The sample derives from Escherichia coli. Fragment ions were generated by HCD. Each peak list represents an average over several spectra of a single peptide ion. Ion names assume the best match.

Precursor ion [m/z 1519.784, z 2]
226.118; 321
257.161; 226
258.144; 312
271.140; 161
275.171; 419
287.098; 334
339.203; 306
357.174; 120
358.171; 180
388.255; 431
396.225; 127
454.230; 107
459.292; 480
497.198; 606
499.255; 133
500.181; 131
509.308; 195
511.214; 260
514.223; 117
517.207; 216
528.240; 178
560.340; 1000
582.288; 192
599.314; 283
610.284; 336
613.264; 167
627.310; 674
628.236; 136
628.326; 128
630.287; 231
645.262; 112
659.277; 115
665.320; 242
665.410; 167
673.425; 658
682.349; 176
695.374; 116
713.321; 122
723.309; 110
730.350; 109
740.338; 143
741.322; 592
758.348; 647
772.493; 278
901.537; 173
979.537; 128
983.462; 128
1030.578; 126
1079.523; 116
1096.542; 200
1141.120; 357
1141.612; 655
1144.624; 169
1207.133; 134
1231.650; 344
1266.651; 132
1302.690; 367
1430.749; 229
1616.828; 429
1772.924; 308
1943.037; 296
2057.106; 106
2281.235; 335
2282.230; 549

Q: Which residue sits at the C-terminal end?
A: Lysine (K).

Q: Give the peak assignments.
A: y2 +QK = 275.171, y3 +I = 388.255, y4 +A = 459.292, y5 +T = 560.340, y6 +I = 673.425, y7 +V = 772.493, y8 +E = 901.537, y9 +E = 1030.578, y10 +N = 1144.624, y11 +S = 1231.650, y12 +A = 1302.690, y13 +Q = 1430.749, y14 +W = 1616.828, y16 +GV = 1772.924, y18 +GL = 1943.037, y21 +PQL = 2281.235, y21^2 = 1141.120, b3 +LQD = 357.174, b5 +GN = 528.240, b6 +V = 627.310, b7 +M = 758.348, b9 +PQ = 983.462, b10 +L = 1096.542, b12 +GL = 1266.651, y2-18 = 257.161, y2-17 = 258.144, b5-17 = 511.214, b6-17 = 610.284, b7-18 = 740.338, b7-17 = 741.322, b10-17 = 1079.523, a6 = 599.314, a7 = 730.350, internal PQ = 226.118, internal GNV = 271.140, internal DGN = 287.098, internal PQL = 339.203, internal PQLG = 396.225, internal PQLGL = 509.308, y21^2 M+1 = 1141.612, y21 M+1 = 2282.230

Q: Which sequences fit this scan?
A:
#1 LQDGNVMPQLGLGVWQASNEEVITAIQK | 99%

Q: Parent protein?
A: Methylglyoxal reductase DkgA (dkgA, Q46857), residues 9 to 36.